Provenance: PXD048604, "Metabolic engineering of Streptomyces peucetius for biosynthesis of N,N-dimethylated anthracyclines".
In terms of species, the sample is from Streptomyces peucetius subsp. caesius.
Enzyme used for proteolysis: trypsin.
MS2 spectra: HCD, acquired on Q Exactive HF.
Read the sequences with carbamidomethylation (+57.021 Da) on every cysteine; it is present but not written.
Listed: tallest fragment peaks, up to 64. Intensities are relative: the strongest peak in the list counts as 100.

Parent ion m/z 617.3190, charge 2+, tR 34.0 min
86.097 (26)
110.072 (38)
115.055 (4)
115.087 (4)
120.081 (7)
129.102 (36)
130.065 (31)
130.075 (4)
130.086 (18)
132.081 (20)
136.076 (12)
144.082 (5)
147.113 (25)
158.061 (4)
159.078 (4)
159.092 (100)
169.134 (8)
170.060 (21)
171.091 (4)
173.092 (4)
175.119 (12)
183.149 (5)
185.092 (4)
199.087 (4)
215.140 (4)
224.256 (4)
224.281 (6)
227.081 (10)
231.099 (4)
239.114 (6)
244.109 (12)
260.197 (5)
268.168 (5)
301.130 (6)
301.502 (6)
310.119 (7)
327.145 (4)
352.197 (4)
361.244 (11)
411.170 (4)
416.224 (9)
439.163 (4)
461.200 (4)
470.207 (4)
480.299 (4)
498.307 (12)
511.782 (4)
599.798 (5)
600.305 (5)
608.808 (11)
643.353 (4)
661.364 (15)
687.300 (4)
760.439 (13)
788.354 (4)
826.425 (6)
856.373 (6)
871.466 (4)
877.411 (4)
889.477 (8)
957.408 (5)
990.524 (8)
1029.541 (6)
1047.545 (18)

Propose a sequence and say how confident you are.
WGTEVYHTLK (secure, 99%)

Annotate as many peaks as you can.
86.097 [imm. L/I], 110.072 [imm. H], 129.102 [y(1)-H2O], 130.086 [y(1)-NH3], 136.076 [imm. Y], 147.113 [y(1)], 159.078 [internal GT], 159.092 [imm. W], 215.140 [internal TL], 231.099 [internal TE], 239.114 [internal HT], 244.109 [b(2)], 260.197 [y(2)], 301.130 [internal YH], 327.145 [b(3)-H2O], 352.197 [internal HTL], 361.244 [y(3)], 480.299 [y(4)-H2O], 498.307 [y(4)], 608.808 [p-NH3^2+], 643.353 [y(5)-H2O], 661.364 [y(5)], 760.439 [y(6)], 871.466 [y(7)-H2O], 889.477 [y(7)], 990.524 [y(8)], 1029.541 [y(9)-H2O], 1047.545 [y(9)]

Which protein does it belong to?
Enolase (eno, A0ABY6I711), residues 183 to 192.

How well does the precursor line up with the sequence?
Error in ppm: +3.6 (calculated m/z 617.3168).